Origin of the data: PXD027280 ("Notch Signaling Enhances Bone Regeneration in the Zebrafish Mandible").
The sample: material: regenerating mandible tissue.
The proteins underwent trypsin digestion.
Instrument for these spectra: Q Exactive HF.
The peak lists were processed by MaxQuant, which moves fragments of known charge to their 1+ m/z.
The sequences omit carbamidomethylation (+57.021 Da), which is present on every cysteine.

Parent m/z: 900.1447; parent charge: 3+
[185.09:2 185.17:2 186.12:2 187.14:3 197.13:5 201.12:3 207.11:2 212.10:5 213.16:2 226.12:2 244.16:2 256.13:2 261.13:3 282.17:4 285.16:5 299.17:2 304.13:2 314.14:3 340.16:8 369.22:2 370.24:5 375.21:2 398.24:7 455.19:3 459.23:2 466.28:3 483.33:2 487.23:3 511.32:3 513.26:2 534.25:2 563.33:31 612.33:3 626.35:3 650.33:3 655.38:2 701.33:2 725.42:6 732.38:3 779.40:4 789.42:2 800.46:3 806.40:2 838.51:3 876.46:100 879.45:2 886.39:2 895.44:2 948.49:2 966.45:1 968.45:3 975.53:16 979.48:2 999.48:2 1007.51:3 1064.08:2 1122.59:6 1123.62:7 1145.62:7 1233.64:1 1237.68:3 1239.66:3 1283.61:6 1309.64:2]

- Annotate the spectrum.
  y3 +PPR 369.22
y4 +P 466.28
y5 +P 563.33
y5++ 282.17
y7 +SE 779.40
y8 +P 876.46
y9 +V 975.53
y10 +F 1122.59
b4 299.17
b5 +V 398.24
b6 +I 511.32
b7 +D 626.35
b8 +V 725.42
b9 +I 838.51
b13 1237.68
y11-NH3 1233.64
a5 370.24
a6 483.33
internal PS 185.09
internal VI-CO 185.17
internal VP 197.13
internal PN 212.10
internal VI 213.16
internal IGN 285.16
internal PSE 314.14
internal PNQ 340.16
internal QFV 375.21
internal DPNQ 455.19
internal PNQF 487.23

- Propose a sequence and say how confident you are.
  AIGGVIDVIGNIDPNQFVPSEPPPPR, 0.99

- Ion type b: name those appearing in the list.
  b4, b5, b6, b7, b8, b9 and b13.

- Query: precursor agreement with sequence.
  Referenced to the computed m/z of 900.1448, the error is -0.1 ppm.